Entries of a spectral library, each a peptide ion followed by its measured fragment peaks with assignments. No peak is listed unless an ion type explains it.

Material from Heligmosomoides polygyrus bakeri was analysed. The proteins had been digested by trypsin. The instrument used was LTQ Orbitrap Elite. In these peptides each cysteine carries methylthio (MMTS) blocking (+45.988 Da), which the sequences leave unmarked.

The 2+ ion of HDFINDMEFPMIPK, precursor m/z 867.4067
110.071 24 imm H
120.080 17 imm F
129.102 12 y1-H2O
147.113 14 y1
226.155 9 y2-H2O
229.100 7 PM internal
244.165 100 y2
253.093 29 b2
400.161 18 b3
513.245 9 b4
585.345 16 y5
1002.400 29 b8
1149.464 50 b9
1377.559 28 b11
1490.635 23 b12
P(correct): 99%

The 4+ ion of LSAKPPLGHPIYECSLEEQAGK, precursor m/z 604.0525
102.056 20 imm E
136.075 25 imm Y
204.134 21 y2
243.134 12 LE internal
254.150 8 b3-H2O
275.171 24 y3
386.199 12 y4-NH3
387.701 11 y7²⁺
400.256 11 b4
403.229 14 y4
451.268 14 b9²⁺
499.792 7 b10²⁺
514.258 10 y5-H2O
532.273 47 y5
556.336 27 b11²⁺
637.866 34 b12²⁺
643.304 21 y6-H2O
661.315 100 y6
702.388 69 b13²⁺
774.399 28 y7
776.886 35 b14²⁺
811.398 52 b15-H2O²⁺
820.402 50 b15²⁺
861.436 12 y8
867.941 8 b16-H2O²⁺
901.527 15 b9
P(correct): 99%

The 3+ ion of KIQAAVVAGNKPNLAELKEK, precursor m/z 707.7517
129.102 100 y1-H2O
147.111 9 y1
258.145 9 y2-H2O
271.140 5 QAA internal
276.156 16 y2
404.249 8 y3
441.286 6 b4
512.322 9 b5
517.336 8 y4
521.302 22 y9²⁺
531.822 6 b11-H2O²⁺
585.349 8 y10²⁺
611.389 19 b6
638.357 3 PNLAEL internal
642.372 3 y11²⁺
646.382 5 y5
665.053 6 y19³⁺
670.883 11 y12²⁺
702.078 90 prec-NH3³⁺
717.417 8 y6
738.434 3 b15²⁺
755.935 24 y14²⁺
781.495 12 b8
802.961 9 b16²⁺
805.470 19 y15²⁺
830.501 3 y7
840.988 23 y16²⁺
859.499 9 b17²⁺
876.506 35 y17²⁺
923.551 9 b18²⁺
932.026 18 y18-NH3²⁺
940.536 61 y18²⁺
944.542 4 y8
952.559 11 b10
988.071 8 b19²⁺
997.078 32 y19²⁺
1041.596 56 y9
1080.659 4 b11
1340.755 4 y12
1411.797 4 y13
P(correct): 99%